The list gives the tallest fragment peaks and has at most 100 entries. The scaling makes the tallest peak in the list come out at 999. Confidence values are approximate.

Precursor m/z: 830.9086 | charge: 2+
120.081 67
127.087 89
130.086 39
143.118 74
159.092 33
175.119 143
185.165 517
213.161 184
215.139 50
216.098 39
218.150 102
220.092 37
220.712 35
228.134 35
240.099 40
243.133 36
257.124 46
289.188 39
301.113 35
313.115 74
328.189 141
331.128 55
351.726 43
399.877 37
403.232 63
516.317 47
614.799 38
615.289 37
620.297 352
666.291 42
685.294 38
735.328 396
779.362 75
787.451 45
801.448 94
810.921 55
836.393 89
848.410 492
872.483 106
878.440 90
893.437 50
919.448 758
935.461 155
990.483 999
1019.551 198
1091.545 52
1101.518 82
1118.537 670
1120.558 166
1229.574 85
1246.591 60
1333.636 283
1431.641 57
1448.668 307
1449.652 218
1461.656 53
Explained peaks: 175.12 (y1), 620.30 (y4), 735.33 (y5), 848.41 (y6), 919.45 (y7), 990.48 (y8), 1118.54 (y9), 1246.59 (y10), 1333.64 (y11), 1448.67 (y12), 213.16 (b2), 328.19 (b3), 1101.52 (y9-NH3), 1229.57 (y10-NH3), 614.80 (y10-H2O 2+), 615.29 (y10-NH3 2+), 1431.64 (y12-NH3), 185.17 (a2), 216.10 (internal SQ), 257.12 (internal QQ), 313.12 (internal DSQ-H2O), 331.13 (internal DSQ), 159.09 (immonium W)
Rank 1: LVDSQQAALDC[Carbamidomethyl]WVR
Reliability: 99%
Modifications: carbamidomethylation on C11
Elemental formula: C71H113N21O23S
Precursor error: -0.7 ppm
Cleavages seen: 10 of 13
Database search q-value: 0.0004
Source protein: Nicotinate phosphoribosyltransferase 1 (pncB1, Q9HUP4)
Position in protein: 237-250
Precursor neutral mass: 1659.803 Da

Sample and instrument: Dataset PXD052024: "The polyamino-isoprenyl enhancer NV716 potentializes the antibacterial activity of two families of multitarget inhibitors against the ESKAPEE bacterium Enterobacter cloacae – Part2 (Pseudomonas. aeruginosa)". The biological material was derived from Pseudomonas aeruginosa BWHPSA046. Proteolysis was carried out with trypsin. Run on Q Exactive Plus. The peak lists were processed by MaxQuant, which moves fragments of known charge to their 1+ m/z.